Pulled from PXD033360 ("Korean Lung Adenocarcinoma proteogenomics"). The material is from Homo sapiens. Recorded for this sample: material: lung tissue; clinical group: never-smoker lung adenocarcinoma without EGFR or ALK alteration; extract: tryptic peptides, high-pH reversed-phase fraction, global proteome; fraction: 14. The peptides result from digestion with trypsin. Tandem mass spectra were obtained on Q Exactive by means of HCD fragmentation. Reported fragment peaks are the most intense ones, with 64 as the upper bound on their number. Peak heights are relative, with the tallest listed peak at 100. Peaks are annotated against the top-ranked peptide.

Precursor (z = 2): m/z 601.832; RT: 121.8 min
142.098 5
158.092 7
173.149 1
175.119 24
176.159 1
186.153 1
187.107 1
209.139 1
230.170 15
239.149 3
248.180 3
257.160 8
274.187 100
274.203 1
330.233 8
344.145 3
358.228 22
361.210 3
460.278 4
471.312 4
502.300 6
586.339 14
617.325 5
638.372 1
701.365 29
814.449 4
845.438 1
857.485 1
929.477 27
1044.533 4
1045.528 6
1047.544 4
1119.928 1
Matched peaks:
ion	m/z
y1	175.119
y2	274.187
y4	502.300
y5	617.325
y7	845.438
b1	358.228
b2	471.312
b3	586.339
b4	701.365
b5	814.449
b6	929.477
y1-NH3	158.092
y2-NH3	257.160
a1	330.233
IDD internal	344.145
tag ion	230.170
Proposed peptide: (+229.16)-QIDDIDVR, confident, 99%
Modified residues: a TMT 6/10/11-plex tag on the N-terminus
Elemental formula: C48[13C]4H88N13[15N]O18
Matched intensity: 87%
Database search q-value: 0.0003
Protein: Apolipoprotein B-100 (APOB, P04114)
Organism: Homo sapiens
Measured neutral mass: 1201.649 Da
Residues whose order the peaks leave open: none